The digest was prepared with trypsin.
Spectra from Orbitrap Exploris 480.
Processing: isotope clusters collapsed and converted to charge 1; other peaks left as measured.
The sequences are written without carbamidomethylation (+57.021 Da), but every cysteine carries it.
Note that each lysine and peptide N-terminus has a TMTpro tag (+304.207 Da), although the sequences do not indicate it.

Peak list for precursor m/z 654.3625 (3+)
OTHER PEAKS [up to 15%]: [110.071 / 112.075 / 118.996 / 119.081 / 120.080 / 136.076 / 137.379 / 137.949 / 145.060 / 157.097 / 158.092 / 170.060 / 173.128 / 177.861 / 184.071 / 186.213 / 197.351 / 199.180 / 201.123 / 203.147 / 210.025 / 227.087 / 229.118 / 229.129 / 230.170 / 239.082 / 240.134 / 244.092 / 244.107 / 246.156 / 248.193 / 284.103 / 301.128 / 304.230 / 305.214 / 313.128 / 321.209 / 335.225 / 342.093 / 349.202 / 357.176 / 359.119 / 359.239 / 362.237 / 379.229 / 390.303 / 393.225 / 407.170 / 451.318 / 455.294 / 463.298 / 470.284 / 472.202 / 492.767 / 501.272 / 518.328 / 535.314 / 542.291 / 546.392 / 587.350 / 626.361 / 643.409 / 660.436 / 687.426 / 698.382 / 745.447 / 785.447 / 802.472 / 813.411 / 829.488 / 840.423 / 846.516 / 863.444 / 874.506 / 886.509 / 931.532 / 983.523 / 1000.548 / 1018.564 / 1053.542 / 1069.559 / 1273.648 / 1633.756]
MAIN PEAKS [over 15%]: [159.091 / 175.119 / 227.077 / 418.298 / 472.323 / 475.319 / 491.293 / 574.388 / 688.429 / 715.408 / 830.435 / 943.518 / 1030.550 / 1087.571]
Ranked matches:
1. IGVNWGSLDQDLLAR - 0.99
Chemical formula: C81[13C]7H142N22[15N]2O26 | Calculated mass: 1960.0703 Da | Explained intensity: 79% | Bonds covered: 14 of 14 | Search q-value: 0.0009 | Observed mass: 1960.066 Da | Order taken from the database: none
Assigned peaks:
159.091	imm W
688.429	b4
830.435	y7
475.319	b2
1087.571	y10
574.388	b3
715.408	y6
472.323	y4
1030.550	y9
418.298	b1
943.518	y8
175.119	y1
587.350	y5
246.156	y2
1069.559	y10-H2O
305.214	intact tag
546.392	a3
698.382	y6-NH3
1000.548	b7-H2O
359.119	int. DQD
390.303	a1
874.506	b5
660.436	a4
359.239	y3
173.128	int. SL-CO
1018.564	b7
201.123	int. SL
229.129	y2-NH3
244.092	int. DQ
158.092	y1-NH3
301.128	int. NW
244.107	int. WG
931.532	b6
1273.648	y11
357.176	int. LDQ
813.411	y7-NH3
229.118	int. LD
349.202	y6-H2O++
157.097	int. GV
472.202	int. LDQD
846.516	a5
455.294	y4-NH3
145.060	int. GS